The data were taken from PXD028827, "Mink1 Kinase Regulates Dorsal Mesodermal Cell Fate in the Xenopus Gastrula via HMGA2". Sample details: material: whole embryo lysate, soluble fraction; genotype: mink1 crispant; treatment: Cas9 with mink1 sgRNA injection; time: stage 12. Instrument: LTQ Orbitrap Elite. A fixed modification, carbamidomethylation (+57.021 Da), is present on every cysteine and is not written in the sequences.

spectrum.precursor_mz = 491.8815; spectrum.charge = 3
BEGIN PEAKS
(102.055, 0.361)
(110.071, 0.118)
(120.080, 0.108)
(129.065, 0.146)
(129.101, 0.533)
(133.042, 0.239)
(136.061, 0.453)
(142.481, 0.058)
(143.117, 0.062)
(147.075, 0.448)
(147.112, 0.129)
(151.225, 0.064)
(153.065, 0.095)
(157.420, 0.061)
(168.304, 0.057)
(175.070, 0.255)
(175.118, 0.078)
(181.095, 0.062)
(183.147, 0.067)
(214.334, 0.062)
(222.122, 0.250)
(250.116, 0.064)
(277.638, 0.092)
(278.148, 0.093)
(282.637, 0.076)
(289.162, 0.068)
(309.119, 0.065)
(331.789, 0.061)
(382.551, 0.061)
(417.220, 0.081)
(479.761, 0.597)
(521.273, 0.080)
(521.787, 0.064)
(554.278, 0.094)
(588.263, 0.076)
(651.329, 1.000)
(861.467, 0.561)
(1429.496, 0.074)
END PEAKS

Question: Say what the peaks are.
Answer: 175.118 is y1; 289.162 is y2; 417.220 is y3; 554.278 is y4; 277.638 is y4++; 651.329 is y5; 861.467 is y7; 479.761 is y8++; 175.070 is b2; 521.273 is y9-H3PO4++; 147.075 is a2; 110.071 is immonium H; 133.042 is immonium C(cam)

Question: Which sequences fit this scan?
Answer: {"SSCT(+79.97)PPLPHQNR": "strong"}

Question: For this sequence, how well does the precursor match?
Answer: The expected m/z is 491.8817, making the error -0.3 ppm.

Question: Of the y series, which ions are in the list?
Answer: y1, y2, y3, y4, y5, y7 and y8.

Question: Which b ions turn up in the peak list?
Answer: b2.